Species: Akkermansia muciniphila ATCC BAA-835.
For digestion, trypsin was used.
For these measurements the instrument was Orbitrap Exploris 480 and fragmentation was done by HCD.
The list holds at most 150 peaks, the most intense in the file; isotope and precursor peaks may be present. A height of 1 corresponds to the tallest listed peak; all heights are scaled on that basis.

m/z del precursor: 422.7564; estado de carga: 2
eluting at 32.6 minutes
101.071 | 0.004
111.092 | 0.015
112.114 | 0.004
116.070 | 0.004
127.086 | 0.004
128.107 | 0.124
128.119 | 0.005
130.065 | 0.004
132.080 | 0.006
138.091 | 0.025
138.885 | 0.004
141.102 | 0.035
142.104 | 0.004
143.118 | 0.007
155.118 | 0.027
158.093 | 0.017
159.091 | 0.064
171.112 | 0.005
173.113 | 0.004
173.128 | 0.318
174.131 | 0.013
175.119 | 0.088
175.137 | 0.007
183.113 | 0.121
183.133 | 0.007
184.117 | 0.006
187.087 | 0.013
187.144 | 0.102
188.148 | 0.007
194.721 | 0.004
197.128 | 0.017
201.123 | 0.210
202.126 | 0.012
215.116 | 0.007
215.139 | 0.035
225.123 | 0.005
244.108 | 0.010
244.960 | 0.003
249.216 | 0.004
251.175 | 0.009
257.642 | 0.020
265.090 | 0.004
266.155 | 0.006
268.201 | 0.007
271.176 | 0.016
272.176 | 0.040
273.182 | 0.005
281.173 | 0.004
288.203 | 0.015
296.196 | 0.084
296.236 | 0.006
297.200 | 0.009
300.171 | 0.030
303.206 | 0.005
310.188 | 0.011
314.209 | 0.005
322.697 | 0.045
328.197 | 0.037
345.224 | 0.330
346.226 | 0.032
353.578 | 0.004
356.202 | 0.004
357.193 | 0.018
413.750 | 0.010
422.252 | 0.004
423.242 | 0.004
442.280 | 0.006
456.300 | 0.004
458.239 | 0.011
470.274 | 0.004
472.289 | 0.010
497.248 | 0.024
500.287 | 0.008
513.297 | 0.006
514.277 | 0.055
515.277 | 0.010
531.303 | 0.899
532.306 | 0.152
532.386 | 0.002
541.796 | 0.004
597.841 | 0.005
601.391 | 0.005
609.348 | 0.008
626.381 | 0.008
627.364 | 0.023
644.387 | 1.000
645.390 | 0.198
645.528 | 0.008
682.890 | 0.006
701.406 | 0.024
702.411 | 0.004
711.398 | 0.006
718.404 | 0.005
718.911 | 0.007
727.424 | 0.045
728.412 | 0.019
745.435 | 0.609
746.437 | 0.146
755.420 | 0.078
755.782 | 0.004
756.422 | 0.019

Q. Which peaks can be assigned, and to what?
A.
| m/z | ion |
|---|---|
| 175.119 | y1+ +R |
| 288.203 | y2+ +L |
| 345.224 | y3+ +G |
| 531.303 | y4+ +W |
| 266.155 | y4++ |
| 644.387 | y5+ +L |
| 322.697 | y5++ |
| 745.435 | y6+ +T |
| 201.123 | b2+ +VT |
| 314.209 | b3+ +L |
| 500.287 | b4+ +W |
| 158.093 | y1-NH3+ |
| 271.176 | y2-NH3+ |
| 328.197 | y3-NH3+ |
| 513.297 | y4-H2O+ |
| 514.277 | y4-NH3+ |
| 257.642 | y4-NH3++ |
| 627.364 | y5-NH3+ |
| 727.424 | y6-H2O+ |
| 728.412 | y6-NH3+ |
| 183.113 | b2-H2O+ |
| 296.196 | b3-H2O+ |
| 173.128 | a2+ |
| 472.289 | a4+ |
| 413.750 | prec-H2O++ |
| 143.118 | internal-GL-CO |
| 171.112 | internal-GL |
| 187.144 | internal-TL-CO |
| 197.128 | internal-TL-H2O |
| 215.139 | internal-TL |
| 244.108 | internal-WG |
| 272.176 | internal-LW-CO |
| 300.171 | internal-LW |
| 357.193 | internal-LWG |
| 458.239 | internal-TLWG |
| 470.274 | internal-LWGL |
| 159.091 | imm. W |
| 174.131 | a2+ 13C |
| 184.117 | b2-H2O+ 13C |
| 188.148 | internal-TL-CO 13C |
| 202.126 | b2+ 13C |
| 273.182 | internal-LW-CO 13C |
| 297.200 | b3-H2O+ 13C |
| 346.226 | y3+ 13C |
| 515.277 | y4-NH3+ 13C |
| 532.306 | y4+ 13C |
| 645.390 | y5+ 13C |
| 746.437 | y6+ 13C |

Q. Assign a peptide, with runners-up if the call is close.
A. VTLWGLR, 0.99

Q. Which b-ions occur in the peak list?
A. b2, b3 and b4.